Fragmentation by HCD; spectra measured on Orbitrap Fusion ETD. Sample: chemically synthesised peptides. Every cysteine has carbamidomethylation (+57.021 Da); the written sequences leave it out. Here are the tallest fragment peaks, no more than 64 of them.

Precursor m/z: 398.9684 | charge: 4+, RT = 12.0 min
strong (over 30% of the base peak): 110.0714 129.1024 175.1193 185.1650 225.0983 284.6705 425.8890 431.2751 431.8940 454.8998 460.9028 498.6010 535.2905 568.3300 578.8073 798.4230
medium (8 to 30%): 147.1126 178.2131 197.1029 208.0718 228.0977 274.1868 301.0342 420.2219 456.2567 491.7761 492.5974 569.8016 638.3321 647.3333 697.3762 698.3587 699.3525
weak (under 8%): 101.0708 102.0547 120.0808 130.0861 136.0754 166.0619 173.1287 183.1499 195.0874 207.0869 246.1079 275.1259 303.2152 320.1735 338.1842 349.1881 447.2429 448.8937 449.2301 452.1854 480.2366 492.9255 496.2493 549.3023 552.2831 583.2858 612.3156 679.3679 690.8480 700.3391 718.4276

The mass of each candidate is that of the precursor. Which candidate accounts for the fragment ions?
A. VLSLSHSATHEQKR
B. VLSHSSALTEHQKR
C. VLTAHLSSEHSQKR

Candidate B.

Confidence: 99%
Peak annotations: 175.1193 (y1), 303.2152 (y2), 431.2751 (y3), 568.3300 (y4), 284.6705 (y4^2), 697.3762 (y5), 349.1881 (y5^2), 798.4230 (y6), 456.2567 (y7^2), 491.7761 (y8^2), 535.2905 (y9^2), 578.8073 (y10^2), 647.3333 (y11^2), 431.8940 (y11^3), 690.8480 (y12^2), 460.9028 (y12^3), 498.6010 (y13^3), 679.3679 (y5-H2O), 447.2429 (y7-H2O^2), 569.8016 (y10-H2O^2), 638.3321 (y11-H2O^2), 185.1650 (a2), 197.1029 (internal SH-CO), 207.0869 (internal SH-H2O), 225.0983 (internal SH), 228.0977 (internal SSA-H2O), 246.1079 (internal SSA), 320.1735 (internal LSH-H2O), 338.1842 (internal LSH), 101.0708 (Imm-Q), 102.0547 (Imm-E), 110.0714 (Imm-H)